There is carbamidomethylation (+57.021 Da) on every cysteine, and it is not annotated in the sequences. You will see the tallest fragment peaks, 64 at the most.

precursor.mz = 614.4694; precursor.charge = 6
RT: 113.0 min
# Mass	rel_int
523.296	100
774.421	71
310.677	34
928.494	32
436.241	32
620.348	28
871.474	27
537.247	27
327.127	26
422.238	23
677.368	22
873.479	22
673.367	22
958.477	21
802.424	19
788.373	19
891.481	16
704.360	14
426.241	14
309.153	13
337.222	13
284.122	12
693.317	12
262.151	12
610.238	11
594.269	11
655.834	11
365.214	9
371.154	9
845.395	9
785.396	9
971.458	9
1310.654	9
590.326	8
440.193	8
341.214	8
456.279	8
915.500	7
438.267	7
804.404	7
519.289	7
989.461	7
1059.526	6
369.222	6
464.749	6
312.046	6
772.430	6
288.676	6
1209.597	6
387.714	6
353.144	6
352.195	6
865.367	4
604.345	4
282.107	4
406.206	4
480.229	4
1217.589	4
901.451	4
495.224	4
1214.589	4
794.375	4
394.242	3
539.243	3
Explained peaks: 369.222 = y3, 426.241 = y4, 523.296 = y5, 262.151 = y5^2, 620.348 = y6, 310.677 = y6^2, 677.368 = y7, 774.421 = y8, 387.714 = y8^2, 871.474 = y9, 436.241 = y9^2, 928.494 = y10, 464.749 = y10^2, 1059.526 = y11, 1310.654 = y14, 655.834 = y14^2, 704.360 = y15^2, 456.279 = b4, 989.461 = b9, 352.195 = y3-NH3, 438.267 = b4-H2O, 891.481 = b9-H3PO4, 971.458 = b9-H2O, 794.375 = b16-H3PO4^2, 284.122 = int(PAD), 309.153 = int(GPPG), 327.127 = int(PDN), 365.214 = int(PGPL), 371.154 = int(PADS), 406.206 = int(PGPPG), 422.238 = int(PGPLG), 440.193 = int(PGPMG), 519.289 = int(PGPLGP), 537.247 = int(PPGPMG), 539.243 = int(PADSPA), 610.238 = int(PDNPAD)
ID: EKVVS[+79.9663]PPATPDNPADSPAPGPLGPPGPMGPPGPPGPPR
How sure: probable
Elemental formula: C161H250N43O52PS | Bond coverage: 13 of 37

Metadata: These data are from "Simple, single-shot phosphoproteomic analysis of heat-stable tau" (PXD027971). The study's record names Macaca mulatta and Rattus norvegicus. The study develops an antibody-free, single-shot LC-MS/MS method to profile phosphorylation across the whole heat-stable tau protein, first in young versus aged rat frontal cortex and then in rhesus macaque prefrontal cortex. Macaques of different ages, young (<18 years) and aged (>18 years), including an aged animal with known low tau phosphorylation, were analysed. Each sample was run as total lysate and after TiO2 phosphopeptide enrichment, using either DTT or TCEP reduction. Conditions of this sample: material: dorsolateral prefrontal cortex; time: 7 years of age; age group: young; extract: heat-stable fraction, TiO2 phosphopeptide enrichment. Proteolysis was carried out with trypsin. Spectra were acquired on Q Exactive.